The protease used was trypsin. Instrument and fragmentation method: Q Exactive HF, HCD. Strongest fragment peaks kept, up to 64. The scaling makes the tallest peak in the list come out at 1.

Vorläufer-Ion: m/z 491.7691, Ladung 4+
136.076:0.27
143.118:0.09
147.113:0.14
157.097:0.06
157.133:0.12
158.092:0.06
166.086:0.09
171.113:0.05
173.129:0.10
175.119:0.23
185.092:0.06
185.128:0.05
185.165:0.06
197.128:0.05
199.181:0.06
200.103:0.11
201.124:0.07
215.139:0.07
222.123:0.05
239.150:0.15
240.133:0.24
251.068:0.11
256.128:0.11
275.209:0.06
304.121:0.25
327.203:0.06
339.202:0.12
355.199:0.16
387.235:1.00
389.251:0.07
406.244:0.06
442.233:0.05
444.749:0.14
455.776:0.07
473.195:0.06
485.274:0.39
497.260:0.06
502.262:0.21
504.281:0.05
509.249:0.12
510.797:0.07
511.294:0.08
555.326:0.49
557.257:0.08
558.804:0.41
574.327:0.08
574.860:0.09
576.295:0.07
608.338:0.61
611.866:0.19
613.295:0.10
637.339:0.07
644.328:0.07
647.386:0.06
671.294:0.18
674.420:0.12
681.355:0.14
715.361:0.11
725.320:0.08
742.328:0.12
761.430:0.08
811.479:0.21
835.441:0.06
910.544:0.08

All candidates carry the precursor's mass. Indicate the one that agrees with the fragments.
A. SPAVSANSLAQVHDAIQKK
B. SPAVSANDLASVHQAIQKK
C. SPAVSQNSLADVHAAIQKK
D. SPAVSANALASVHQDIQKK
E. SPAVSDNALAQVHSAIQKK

Answer: E
The b and y ions that match come to 6 for A, 10 for B, 6 for C, 6 for D and 17 for E.

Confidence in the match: almost certain
Labelled peaks: y_10++ = 555.326, y_7 = 811.479, y_11++ = 611.866, b_7 = 671.294, b_4 = 355.199, y_1 = 147.113, b_8 = 742.328, y_6 = 674.420, b_3 = 256.128, y_9-NH3++ = 511.294, y_8 = 910.544, b_6 = 557.257, b_8-NH3 = 725.320, y_8++ = 455.776, y_9-H2O++ = 510.797, y_2 = 275.209, y_7++ = 406.244, y_12++ = 647.386, b_2 = 185.092, a_4 = 327.203, a_2 = 157.097, b_5 = 442.233